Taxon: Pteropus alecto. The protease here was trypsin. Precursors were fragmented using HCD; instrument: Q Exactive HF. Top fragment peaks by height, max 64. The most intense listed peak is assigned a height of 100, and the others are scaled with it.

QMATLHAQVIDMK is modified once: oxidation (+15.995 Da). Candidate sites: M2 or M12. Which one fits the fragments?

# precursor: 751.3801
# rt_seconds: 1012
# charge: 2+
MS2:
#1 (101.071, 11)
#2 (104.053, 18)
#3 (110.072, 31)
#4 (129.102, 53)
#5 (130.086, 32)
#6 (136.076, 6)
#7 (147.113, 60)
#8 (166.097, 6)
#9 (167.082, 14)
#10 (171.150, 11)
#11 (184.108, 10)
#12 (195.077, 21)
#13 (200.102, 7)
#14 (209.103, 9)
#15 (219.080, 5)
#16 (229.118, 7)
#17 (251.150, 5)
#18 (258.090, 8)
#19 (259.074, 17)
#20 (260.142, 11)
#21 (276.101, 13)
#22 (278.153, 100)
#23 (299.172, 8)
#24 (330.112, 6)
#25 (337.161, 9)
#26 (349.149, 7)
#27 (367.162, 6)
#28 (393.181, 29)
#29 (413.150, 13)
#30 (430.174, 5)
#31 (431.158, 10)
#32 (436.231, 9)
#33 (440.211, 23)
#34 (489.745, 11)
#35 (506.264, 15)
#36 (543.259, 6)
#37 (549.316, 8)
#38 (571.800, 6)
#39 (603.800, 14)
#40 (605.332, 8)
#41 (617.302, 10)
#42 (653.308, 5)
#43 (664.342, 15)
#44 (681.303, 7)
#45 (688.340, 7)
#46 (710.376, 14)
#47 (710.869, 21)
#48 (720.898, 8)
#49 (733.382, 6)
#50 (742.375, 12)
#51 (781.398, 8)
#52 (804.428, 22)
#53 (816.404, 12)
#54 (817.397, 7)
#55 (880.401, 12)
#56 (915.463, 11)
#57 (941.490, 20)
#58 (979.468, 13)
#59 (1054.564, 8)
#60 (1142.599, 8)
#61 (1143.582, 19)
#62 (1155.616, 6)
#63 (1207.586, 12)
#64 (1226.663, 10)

The site turns out to be M2: QM(ox)ATLHAQVIDMK. With the modification on M2 there is a fit to y2 at 278.153, y3 at 393.181 and y7 at 804.428; with it on M12 there is not.

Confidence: almost certain
Assigned peaks: 147.113 = y1 | 278.153 = y2 | 393.181 = y3 | 506.264 = y4 | 605.332 = y5 | 804.428 = y7 | 941.490 = y8 | 1054.564 = y9 | 1155.616 = y10 | 1226.663 = y11 | 276.101 = b2 | 129.102 = y1-H2O | 130.086 = y1-NH3 | 260.142 = y2-H2O | 258.090 = b2-H2O | 259.074 = b2-NH3 | 330.112 = b3-NH3 | 430.174 = b4-H2O | 431.158 = b4-NH3 | 543.259 = b5-H2O | 681.303 = b6-NH3 | 880.401 = b8-NH3 | 440.211 = b8-H2O++ | 979.468 = b9-NH3 | 489.745 = b9-H2O++ | 1207.586 = b11-NH3 | 603.800 = b11-H2O++ | 101.071 = a1 | 742.375 = prec-H2O++ | 200.102 = int. AQ | 209.103 = int. HA | 219.080 = int. M(ox)A | 229.118 = int. ID | 251.150 = int. LH | 299.172 = int. AQV | 337.161 = int. HAQ | 436.231 = int. HAQV | 104.053 = immonium M | 110.072 = immonium H